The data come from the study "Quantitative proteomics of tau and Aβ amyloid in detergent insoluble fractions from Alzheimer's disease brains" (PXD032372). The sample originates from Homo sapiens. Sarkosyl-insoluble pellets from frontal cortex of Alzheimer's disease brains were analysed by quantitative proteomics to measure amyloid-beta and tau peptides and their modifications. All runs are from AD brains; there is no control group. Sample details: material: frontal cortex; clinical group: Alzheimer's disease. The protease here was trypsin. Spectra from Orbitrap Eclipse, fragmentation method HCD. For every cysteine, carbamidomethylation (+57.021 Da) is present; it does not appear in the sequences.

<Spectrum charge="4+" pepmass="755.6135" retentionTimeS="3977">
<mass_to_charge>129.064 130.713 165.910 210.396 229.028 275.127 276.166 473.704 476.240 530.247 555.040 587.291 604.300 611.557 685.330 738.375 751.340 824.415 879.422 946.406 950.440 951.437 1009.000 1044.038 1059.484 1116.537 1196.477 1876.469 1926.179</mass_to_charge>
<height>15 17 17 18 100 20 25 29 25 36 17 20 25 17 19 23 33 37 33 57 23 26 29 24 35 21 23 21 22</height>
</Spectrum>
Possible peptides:
1) HHQEEVGELLGQIQGSGAAQAQM(+15.99)QAETR, strong, 90%
Error: +1.2 ppm
Intensity explained: 41%
Bonds covered: 8 of 27
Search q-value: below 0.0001
Order not shown by the fragments: Q3-E8, L10-Q20, A21-Q22, A25-E26, T27-R28
Identified fragments: {"275.127": "b2", "276.166": "y2", "473.704": "b8++", "476.240": "y4", "530.247": "b9++", "604.300": "y5", "751.340": "y6", "946.406": "b8", "950.440": "y8", "951.437": "y8 iso1", "1059.484": "b9"}